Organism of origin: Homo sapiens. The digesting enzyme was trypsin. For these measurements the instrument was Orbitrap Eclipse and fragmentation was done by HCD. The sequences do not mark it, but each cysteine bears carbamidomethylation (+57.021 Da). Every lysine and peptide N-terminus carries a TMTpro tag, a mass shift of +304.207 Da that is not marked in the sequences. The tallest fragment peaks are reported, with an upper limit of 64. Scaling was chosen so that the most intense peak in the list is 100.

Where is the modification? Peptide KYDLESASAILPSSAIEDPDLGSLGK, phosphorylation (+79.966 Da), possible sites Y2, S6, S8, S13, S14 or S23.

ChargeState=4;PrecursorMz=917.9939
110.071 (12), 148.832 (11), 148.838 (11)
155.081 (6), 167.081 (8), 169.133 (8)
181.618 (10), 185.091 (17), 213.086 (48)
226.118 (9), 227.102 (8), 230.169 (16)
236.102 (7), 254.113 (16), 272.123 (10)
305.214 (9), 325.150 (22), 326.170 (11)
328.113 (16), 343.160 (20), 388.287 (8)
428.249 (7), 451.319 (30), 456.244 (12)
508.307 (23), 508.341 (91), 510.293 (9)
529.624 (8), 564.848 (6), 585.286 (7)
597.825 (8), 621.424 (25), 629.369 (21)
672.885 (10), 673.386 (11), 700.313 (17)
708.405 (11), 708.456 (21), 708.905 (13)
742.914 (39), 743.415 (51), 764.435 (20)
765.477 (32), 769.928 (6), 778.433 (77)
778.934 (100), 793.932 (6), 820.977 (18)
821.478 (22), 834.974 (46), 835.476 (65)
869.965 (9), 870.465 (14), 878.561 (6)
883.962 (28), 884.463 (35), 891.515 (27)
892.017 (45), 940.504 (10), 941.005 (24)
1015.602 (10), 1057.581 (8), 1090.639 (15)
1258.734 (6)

Localized to S8: KYDLESAS[Phospho]AILPSSAIEDPDLGSLGK. For b6²⁺ at 672.885 and b7²⁺ at 708.405, S8 gives a match and placement on S6 gives none. Fits S8, not S13: b10²⁺ at 883.962 and b11²⁺ at 940.504. Evidence: b3²⁺ at 508.307, b5²⁺ at 629.369 and b7²⁺ at 708.405. Fits S8. Does not fit Y2.

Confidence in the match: 98%
What each peak is: 778.93: b9-H3PO4²⁺ iso1 | 508.34: y2 | 778.43: b9-H3PO4²⁺ | 835.48: b10-H3PO4²⁺ iso1 | 743.42: b8-H3PO4²⁺ iso1 | 834.97: b10-H3PO4²⁺ | 892.02: b11-H3PO4²⁺ iso1 | 742.91: b8-H3PO4²⁺ | 884.46: b10²⁺ iso1 | 765.48: y5 | 451.32: y1 | 883.96: b10²⁺ | 891.52: b11-H3PO4²⁺ | 621.42: y3 | 508.31: b3²⁺ | 629.37: b5²⁺ | 708.46: y4 | 343.16: internal-PSSA | 254.11: internal-PSS-H2O | 328.11: internal-DPD | 1090.64: y8 | 708.91: b7²⁺ iso1 | 456.24: internal-PSSAI | 708.41: b7²⁺ | 673.39: b6²⁺ iso1 | 326.17: internal-PDL | 1015.60: b3 | 940.50: b11²⁺ | 672.89: b6²⁺ | 272.12: internal-PSS | 305.21: tag ion | 585.29: internal-PSSAIE | 564.85: b4²⁺ | 878.56: y6